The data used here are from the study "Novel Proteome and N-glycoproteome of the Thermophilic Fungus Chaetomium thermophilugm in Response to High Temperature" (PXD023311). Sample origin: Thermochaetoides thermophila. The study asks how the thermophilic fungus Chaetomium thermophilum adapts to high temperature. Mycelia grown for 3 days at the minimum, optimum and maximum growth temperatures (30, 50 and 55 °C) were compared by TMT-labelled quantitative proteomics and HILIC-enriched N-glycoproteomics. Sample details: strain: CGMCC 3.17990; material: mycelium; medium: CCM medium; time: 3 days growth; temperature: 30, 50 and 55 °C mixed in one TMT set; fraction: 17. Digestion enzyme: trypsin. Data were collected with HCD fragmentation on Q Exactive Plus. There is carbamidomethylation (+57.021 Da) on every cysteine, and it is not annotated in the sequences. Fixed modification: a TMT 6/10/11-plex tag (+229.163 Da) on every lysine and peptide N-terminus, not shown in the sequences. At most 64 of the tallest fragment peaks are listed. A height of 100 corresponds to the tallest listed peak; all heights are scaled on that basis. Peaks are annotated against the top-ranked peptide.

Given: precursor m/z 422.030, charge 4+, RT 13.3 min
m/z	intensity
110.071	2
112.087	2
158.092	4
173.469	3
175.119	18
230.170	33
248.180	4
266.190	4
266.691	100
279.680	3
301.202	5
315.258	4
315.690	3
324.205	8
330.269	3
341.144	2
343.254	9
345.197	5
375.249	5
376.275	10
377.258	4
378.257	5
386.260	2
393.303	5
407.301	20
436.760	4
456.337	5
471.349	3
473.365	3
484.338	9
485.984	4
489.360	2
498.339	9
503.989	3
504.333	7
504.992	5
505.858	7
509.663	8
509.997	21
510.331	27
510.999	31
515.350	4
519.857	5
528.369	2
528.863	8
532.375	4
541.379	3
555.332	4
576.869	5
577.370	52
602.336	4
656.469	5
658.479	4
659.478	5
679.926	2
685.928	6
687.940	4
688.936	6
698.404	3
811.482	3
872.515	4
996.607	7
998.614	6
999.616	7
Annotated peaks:
- 112.087: imm(R-NH3)
- 158.092: y1-NH3
- 175.119: y1
- 230.170: tag ion
- 266.691: y2++
- 315.258: a1
- 315.690: y3-NH3++
- 324.205: y3++
- 341.144: int. PGAN[Deamidated]
- 343.254: b1
- 407.301: b3++
- 436.760: y6++
- 456.337: b2
- 471.349: int. LK
- 484.338: b5++
- 504.333: b8+++
- 515.350: y2-NH3
- 519.857: b6++
- 532.375: y2
- 577.370: b7++
- 698.404: int. PGAN[Deamidated]K
- 872.515: y6
Rank 1: LLKPGAN[Deamidated]KR
Confidence: very strong, 99%
PTMs: deamidation on N7
Elemental formula: C68[13C]12H140N17[15N]3O18
Theoretical neutral mass: 1684.0968 Da
Cleavages seen: 7 of 8
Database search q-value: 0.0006
Protein: Proteasome subunit alpha type (CTHT_0059300, G0SD84)
Species: Chaetomium thermophilum
Observed mass: 1684.091 Da